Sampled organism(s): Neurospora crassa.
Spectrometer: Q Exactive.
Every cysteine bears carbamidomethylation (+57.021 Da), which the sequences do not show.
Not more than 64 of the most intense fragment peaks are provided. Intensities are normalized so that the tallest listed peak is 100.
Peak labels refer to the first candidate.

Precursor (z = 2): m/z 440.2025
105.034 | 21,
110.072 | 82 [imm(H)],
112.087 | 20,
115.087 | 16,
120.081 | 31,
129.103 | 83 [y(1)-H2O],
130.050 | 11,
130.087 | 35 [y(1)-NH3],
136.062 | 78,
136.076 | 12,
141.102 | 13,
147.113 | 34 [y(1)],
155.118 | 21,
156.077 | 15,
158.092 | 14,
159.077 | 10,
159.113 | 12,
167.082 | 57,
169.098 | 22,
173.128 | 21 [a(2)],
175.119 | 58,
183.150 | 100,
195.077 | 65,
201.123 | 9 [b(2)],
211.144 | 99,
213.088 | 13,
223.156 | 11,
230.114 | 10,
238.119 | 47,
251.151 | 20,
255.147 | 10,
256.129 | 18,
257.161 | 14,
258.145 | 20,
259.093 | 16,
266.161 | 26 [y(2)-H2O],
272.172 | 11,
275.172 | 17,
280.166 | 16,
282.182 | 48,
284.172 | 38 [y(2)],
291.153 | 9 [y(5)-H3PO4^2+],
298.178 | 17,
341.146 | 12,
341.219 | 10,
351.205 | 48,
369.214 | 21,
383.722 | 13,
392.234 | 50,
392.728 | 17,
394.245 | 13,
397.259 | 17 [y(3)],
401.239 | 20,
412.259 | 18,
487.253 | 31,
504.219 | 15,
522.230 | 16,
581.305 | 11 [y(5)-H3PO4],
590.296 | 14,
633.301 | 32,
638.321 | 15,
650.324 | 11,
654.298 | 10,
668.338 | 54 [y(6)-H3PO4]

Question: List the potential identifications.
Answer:
1) ISS[+79.9663]DIHK [probable, 95%]